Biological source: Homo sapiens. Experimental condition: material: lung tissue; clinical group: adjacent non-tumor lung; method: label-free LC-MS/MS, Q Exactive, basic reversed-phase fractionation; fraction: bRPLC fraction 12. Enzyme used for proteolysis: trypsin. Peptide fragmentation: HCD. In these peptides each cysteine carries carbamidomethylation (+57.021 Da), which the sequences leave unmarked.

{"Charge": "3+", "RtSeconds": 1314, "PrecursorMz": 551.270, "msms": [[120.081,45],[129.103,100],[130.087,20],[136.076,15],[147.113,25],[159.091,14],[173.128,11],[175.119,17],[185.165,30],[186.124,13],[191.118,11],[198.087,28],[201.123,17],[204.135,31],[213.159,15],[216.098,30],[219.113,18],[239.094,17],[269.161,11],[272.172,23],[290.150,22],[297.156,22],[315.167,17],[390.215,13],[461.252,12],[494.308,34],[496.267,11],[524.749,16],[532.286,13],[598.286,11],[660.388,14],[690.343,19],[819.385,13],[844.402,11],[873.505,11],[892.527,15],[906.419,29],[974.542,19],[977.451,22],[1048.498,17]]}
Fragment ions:
120.081 → immonium F
175.119 → y1+
198.087 → b2-H2O+
216.098 → b2+
272.172 → y2+
290.150 → int. AAF
297.156 → b3-H2O+
315.167 → b3+
496.267 → y4+
524.749 → y10++
598.286 → y11++
690.343 → y6+
819.385 → y7+
906.419 → y8+
977.451 → y9+
1048.498 → y10+
Proposed sequence: (carb)-ATVAAFAASEGHSHPR
Est. probability: 0.99
Mods: carbamylation on the N-terminus
Elemental formula: C70H106N24O23
Precursor neutral mass: 1650.788 Da